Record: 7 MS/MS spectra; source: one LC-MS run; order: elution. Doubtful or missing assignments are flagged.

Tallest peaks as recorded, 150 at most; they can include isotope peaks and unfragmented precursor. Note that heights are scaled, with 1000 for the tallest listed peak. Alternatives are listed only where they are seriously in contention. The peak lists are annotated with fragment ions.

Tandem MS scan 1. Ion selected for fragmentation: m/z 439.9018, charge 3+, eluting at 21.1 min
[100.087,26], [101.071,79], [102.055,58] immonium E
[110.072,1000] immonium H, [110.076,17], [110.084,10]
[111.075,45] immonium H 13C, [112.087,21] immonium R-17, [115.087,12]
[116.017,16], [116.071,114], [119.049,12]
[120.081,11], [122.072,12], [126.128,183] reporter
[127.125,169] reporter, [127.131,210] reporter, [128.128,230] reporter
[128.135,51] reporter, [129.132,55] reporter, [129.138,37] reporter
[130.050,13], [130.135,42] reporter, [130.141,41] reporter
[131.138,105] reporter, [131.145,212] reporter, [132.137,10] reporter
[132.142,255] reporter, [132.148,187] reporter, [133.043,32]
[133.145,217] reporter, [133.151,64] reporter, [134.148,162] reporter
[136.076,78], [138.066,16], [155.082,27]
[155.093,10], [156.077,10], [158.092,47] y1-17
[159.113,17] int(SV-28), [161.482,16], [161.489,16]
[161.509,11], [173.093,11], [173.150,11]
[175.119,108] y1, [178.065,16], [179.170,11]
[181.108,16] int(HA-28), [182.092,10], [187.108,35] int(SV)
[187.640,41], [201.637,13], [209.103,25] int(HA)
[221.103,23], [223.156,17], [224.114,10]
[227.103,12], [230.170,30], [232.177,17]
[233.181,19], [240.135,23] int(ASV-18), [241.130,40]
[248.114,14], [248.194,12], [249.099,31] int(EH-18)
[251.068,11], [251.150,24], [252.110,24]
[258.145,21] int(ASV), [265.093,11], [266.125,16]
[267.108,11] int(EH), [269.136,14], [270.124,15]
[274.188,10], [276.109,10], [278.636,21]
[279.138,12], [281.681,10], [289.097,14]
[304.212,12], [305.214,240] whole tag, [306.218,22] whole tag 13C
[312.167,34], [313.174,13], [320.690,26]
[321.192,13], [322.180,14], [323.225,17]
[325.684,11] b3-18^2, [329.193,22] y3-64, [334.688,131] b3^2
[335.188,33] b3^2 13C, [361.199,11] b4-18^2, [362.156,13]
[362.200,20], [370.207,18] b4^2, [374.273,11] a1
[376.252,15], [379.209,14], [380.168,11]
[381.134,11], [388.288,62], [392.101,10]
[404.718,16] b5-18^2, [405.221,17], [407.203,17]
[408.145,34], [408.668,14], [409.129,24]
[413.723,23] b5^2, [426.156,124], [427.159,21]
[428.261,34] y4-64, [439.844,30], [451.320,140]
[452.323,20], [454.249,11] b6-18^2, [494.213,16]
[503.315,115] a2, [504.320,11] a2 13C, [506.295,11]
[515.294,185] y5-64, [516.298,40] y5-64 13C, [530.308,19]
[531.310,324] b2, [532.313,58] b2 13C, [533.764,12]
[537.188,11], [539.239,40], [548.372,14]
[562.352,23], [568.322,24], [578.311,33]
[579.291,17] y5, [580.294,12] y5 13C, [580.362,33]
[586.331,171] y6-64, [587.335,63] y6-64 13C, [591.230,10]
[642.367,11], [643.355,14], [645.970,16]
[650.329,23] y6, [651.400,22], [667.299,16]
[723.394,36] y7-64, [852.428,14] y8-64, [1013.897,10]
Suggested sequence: [+304.2071]-PEHASVAM[+15.9949]R
How sure: high
Modified residues: a TMTpro tag on the N-terminus and oxidation on M8
Monoisotopic mass: 1316.6832 Da
Bonds covered: 5 of 8
From protein: RNA-binding protein 3 (RBM3, P98179)

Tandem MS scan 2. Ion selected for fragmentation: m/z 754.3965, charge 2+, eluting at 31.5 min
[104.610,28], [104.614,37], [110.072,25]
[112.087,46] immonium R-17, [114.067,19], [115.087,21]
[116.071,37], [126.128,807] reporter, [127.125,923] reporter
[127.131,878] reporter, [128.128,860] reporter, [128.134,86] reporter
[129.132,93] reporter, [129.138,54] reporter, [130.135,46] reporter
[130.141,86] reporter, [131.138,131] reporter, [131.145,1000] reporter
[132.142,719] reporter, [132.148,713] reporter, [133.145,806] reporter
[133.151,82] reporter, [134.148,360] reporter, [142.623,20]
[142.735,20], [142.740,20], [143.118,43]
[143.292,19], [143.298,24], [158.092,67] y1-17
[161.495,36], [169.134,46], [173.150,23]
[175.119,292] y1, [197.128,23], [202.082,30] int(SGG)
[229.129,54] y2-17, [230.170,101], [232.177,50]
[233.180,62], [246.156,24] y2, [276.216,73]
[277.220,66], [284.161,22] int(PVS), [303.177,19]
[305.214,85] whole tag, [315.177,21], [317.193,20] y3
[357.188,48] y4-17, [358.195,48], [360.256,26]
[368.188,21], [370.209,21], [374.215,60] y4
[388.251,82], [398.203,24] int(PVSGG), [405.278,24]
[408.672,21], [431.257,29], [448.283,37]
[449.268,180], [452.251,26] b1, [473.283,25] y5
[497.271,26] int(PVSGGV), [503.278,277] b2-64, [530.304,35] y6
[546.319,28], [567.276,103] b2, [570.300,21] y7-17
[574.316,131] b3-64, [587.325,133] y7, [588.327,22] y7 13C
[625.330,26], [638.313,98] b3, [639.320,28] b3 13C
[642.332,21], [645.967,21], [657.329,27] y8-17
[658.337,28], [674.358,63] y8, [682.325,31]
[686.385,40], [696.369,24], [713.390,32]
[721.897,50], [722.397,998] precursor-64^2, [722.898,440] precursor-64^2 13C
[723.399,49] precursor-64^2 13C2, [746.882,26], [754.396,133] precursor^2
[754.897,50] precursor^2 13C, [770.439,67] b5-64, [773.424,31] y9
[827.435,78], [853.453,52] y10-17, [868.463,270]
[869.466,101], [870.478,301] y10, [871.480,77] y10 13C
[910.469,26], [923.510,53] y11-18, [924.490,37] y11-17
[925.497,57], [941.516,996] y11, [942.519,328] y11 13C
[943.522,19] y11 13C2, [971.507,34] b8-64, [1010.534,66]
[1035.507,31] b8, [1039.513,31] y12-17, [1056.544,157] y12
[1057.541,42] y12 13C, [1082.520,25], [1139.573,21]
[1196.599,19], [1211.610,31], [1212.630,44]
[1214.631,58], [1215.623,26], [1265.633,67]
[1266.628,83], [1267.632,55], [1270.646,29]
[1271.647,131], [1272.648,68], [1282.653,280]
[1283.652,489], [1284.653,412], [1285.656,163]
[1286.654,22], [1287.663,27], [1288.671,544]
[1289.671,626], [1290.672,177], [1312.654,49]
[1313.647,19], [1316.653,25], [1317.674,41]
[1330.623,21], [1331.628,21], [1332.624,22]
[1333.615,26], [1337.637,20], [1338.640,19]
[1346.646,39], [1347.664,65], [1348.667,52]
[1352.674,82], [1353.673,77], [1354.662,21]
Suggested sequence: [+304.2071]-M[+15.9949]DAPVSGGVGAAR
How sure: very high
Modified residues: a TMTpro tag on the N-terminus and oxidation on M1
Monoisotopic mass: 1506.7785 Da
Bonds covered: 12 of 12
From protein: 3-hydroxyisobutyrate dehydrogenase, mitochondrial (HIBADH, P31937)

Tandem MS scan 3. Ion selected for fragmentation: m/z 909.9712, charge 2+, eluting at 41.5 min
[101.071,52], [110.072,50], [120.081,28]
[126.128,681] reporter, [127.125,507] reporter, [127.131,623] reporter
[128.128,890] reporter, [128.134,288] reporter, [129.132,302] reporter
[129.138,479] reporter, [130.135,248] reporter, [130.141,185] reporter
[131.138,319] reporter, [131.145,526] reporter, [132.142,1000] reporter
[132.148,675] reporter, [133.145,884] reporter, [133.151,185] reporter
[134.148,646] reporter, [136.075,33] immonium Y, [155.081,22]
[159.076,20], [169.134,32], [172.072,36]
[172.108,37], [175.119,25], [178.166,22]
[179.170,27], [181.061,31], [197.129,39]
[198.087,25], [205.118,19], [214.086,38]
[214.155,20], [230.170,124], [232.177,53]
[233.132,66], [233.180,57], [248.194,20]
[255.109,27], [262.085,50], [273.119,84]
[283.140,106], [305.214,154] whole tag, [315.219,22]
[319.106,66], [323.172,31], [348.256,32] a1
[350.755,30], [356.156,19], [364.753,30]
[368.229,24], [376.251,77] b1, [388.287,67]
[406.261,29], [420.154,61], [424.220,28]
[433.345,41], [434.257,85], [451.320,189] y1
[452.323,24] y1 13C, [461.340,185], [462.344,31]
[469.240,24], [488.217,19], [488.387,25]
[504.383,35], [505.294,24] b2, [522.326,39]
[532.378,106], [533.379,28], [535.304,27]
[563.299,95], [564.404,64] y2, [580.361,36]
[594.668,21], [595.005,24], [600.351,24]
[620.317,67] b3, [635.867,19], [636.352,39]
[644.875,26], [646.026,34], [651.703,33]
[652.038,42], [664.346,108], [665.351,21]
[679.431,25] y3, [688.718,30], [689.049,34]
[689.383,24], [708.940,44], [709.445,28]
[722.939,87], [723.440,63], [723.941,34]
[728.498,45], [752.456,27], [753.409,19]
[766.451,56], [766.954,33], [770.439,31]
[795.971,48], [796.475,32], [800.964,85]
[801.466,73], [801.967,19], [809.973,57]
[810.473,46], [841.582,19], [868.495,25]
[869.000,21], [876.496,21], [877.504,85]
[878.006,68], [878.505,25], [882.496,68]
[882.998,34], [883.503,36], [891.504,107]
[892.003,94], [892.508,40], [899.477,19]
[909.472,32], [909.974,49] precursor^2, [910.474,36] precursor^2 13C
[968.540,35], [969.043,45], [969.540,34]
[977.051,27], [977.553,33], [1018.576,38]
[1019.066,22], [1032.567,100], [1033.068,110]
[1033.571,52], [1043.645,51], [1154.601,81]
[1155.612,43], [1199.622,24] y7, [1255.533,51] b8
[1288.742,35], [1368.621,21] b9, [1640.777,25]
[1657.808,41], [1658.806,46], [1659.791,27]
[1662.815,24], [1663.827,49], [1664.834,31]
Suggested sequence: [+304.2071]-AEDGE[+57.0215]NYDIK[+304.2071]
How sure: low

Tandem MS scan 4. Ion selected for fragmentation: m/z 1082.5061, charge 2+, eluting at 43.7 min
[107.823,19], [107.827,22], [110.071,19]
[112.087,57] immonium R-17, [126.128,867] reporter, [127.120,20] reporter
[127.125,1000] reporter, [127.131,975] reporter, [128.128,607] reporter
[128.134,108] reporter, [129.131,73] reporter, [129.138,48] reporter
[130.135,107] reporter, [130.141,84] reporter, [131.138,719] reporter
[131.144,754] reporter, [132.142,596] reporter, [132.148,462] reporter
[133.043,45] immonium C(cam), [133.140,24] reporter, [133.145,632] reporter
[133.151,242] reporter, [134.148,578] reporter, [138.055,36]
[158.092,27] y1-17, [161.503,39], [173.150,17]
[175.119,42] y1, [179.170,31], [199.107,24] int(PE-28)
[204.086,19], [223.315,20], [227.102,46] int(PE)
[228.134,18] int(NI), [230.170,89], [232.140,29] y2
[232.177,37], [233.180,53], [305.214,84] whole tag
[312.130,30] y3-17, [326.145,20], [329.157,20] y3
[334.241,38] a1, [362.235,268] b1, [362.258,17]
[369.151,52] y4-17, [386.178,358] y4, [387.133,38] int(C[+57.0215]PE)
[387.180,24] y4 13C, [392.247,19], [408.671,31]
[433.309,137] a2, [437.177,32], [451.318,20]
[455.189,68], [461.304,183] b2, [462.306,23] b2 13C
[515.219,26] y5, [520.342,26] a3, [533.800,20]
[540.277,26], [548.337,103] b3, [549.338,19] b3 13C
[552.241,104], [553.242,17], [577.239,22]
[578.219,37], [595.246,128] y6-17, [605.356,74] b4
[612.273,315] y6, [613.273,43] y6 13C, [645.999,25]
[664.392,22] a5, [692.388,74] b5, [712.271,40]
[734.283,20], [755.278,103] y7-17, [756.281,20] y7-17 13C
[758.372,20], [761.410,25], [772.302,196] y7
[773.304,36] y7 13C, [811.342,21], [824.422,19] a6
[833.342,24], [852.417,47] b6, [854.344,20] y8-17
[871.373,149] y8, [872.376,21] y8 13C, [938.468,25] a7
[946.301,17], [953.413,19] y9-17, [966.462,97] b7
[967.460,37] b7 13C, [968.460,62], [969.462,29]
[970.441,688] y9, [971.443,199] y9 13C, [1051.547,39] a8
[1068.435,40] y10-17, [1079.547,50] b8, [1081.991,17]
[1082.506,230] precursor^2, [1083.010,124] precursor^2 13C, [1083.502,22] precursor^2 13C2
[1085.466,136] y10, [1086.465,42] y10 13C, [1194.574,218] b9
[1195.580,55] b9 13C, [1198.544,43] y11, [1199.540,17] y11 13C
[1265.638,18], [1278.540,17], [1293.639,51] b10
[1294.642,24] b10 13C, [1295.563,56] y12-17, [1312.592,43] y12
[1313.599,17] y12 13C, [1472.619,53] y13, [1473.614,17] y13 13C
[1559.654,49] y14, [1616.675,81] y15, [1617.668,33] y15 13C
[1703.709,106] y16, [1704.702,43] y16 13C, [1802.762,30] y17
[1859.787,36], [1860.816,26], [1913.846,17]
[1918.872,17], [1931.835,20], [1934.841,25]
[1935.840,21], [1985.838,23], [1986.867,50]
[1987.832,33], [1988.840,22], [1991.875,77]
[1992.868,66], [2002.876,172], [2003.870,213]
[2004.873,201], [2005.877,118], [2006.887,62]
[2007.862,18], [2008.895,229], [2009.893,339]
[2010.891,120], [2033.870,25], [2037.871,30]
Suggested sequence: [+304.2071]-GVSGSC[+57.0215]NIDVVC[+57.0215]PEGD[-18.0106]GR
How sure: high
Modified residues: a TMTpro tag on the N-terminus, carbamidomethylation on C6, carbamidomethylation on C12 and dehydration on D16
Monoisotopic mass: 2163.0009 Da
Bonds covered: 17 of 17
From protein: Protease 1 (P15636)

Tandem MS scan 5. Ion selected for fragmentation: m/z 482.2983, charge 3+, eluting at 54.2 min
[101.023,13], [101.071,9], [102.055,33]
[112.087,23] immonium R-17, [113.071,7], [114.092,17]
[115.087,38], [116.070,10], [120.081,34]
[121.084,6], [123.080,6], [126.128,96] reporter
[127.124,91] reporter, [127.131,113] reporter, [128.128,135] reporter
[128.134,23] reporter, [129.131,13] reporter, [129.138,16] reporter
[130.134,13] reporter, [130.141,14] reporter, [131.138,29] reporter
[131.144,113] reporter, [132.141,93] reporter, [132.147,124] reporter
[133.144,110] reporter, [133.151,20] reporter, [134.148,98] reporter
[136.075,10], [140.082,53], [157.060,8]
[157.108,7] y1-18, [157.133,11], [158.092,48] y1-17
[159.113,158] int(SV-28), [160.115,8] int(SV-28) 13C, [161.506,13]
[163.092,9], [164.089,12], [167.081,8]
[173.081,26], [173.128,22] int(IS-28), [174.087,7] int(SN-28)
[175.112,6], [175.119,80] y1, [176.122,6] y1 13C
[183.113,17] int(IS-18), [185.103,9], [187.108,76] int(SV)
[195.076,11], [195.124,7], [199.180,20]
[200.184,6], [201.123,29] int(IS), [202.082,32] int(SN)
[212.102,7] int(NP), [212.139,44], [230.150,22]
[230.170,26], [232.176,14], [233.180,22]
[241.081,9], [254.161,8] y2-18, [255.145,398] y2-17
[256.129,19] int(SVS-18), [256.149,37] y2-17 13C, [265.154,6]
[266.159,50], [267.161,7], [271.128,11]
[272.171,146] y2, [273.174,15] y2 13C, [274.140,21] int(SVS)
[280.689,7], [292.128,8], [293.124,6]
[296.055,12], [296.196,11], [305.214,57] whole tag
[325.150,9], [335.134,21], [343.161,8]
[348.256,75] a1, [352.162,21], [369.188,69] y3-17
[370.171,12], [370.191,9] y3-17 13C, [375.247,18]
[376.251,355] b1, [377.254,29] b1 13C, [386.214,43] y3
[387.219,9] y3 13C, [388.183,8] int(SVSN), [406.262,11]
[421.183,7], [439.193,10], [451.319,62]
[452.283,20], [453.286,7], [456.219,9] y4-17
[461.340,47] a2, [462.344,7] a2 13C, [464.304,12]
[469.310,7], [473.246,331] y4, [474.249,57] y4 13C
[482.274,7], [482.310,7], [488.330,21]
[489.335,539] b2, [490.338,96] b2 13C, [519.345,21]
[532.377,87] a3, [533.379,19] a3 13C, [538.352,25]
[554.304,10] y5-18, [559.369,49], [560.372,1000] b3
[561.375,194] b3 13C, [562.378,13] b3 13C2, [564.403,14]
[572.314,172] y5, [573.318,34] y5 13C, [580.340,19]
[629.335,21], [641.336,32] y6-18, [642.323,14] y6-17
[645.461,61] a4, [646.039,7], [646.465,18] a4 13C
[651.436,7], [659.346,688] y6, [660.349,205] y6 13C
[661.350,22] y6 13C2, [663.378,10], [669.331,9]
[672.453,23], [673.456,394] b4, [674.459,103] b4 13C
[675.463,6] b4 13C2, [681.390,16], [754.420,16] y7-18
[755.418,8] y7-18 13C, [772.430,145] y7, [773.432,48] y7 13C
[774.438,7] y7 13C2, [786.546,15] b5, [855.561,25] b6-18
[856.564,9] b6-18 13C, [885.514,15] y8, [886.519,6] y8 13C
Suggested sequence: [+304.2071]-ALALISVSNPR
How sure: very high
Modified residues: a TMTpro tag on the N-terminus
Monoisotopic mass: 1443.8734 Da
Bonds covered: 10 of 10
From protein: 26S proteasome non-ATPase regulatory subunit 2 (PSMD2, Q13200)

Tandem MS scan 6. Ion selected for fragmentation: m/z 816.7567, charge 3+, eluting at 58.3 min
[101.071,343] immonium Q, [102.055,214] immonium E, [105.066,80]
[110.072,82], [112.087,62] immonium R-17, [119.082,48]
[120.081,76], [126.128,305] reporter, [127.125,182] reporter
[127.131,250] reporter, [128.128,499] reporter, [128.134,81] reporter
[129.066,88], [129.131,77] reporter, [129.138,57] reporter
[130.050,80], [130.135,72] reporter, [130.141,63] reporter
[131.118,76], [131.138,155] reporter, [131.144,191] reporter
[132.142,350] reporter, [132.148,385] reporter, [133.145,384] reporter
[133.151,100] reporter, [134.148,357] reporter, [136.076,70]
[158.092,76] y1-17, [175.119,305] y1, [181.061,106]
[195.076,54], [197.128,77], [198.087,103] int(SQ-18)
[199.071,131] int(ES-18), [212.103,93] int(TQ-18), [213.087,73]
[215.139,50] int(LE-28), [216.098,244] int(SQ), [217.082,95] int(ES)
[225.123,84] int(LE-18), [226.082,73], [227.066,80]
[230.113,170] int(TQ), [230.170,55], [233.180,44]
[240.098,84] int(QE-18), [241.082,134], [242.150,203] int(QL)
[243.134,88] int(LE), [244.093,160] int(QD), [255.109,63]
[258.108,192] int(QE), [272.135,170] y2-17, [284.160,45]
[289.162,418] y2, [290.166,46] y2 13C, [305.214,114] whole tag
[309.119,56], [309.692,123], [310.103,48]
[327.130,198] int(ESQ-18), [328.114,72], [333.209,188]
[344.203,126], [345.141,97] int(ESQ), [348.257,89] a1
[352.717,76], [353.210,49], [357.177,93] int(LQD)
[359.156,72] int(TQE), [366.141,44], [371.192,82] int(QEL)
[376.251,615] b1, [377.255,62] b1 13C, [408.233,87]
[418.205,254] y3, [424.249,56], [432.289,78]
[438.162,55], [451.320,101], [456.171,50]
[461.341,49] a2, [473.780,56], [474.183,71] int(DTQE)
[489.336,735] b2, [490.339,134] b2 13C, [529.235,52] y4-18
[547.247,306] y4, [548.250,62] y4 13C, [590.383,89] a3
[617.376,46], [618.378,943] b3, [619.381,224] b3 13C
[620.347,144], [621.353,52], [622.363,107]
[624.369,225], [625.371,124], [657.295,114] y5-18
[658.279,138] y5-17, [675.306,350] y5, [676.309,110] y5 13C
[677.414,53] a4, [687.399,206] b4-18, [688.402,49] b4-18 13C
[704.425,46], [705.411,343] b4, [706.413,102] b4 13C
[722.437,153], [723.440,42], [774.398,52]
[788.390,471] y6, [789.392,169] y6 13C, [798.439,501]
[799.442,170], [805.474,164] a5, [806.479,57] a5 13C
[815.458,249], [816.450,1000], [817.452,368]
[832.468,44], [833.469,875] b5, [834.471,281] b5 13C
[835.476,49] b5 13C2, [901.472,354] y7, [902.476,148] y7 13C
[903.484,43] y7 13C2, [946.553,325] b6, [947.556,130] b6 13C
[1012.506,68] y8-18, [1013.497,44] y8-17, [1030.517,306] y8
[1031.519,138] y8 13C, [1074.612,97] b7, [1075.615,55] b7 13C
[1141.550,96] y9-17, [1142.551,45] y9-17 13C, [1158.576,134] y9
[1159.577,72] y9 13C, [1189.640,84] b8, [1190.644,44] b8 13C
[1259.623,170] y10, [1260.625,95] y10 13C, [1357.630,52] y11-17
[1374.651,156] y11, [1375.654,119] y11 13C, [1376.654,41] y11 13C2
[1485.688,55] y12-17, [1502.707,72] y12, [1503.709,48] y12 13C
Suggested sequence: [+304.2071]-ALESQLQDTQELLQEENR
How sure: very high
Modified residues: a TMTpro tag on the N-terminus
Monoisotopic mass: 2447.2465 Da
Bonds covered: 17 of 17
From protein: Myosin-9 (MYH9, P35579)

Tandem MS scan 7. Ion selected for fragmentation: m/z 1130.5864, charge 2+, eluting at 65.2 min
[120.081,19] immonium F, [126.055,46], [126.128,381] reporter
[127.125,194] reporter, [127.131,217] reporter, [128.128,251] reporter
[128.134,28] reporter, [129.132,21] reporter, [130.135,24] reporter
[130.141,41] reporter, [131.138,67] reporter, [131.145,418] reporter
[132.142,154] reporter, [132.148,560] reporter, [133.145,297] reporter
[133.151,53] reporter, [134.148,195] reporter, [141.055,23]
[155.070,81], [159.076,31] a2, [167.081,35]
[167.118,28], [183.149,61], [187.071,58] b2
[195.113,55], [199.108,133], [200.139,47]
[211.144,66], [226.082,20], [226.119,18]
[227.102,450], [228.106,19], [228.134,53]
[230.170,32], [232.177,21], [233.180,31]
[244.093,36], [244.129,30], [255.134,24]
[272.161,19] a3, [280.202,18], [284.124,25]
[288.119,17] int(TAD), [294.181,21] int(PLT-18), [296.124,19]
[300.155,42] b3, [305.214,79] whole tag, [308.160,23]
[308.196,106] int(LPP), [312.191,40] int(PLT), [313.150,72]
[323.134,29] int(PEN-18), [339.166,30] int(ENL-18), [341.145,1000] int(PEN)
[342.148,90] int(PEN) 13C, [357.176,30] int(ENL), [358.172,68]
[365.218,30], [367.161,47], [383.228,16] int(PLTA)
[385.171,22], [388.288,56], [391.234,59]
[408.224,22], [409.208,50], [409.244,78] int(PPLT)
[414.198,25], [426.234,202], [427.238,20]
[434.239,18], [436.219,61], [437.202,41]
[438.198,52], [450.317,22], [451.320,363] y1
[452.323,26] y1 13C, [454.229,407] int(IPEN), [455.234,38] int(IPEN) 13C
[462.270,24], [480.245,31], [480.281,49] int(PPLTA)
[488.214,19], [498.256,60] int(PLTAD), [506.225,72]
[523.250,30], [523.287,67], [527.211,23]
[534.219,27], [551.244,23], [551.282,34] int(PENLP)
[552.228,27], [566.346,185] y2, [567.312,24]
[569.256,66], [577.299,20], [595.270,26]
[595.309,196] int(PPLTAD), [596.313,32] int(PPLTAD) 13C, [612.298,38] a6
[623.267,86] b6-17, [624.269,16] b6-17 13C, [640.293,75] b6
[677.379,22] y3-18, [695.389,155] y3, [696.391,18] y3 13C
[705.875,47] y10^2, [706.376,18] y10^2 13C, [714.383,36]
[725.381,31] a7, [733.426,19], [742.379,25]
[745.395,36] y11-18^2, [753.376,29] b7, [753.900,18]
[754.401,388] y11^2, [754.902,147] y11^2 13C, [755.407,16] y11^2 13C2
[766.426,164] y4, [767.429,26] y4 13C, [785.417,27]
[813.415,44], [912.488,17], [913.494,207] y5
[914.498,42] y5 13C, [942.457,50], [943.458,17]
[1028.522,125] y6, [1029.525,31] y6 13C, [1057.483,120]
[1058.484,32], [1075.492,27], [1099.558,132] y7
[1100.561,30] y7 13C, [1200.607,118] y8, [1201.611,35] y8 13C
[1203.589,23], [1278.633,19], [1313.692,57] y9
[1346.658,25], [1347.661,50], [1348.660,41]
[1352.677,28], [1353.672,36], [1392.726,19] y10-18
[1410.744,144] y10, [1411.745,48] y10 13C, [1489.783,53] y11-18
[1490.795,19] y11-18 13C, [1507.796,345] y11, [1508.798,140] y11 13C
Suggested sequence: DAIPENLPPLTADFAEDK[+304.2071]
How sure: very high
Modified residues: a TMTpro tag on K18
Monoisotopic mass: 2259.1595 Da
Bonds covered: 14 of 17
From protein: Albumin (ALB, P02769)

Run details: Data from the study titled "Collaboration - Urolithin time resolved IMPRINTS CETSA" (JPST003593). Sample: Homo sapiens. Conditions of this sample: strain: HEK293; material: cells; fraction: 2. Digestion enzyme: trypsin. The peptide ions were fragmented by HCD; the mass spectrometer was Q Exactive.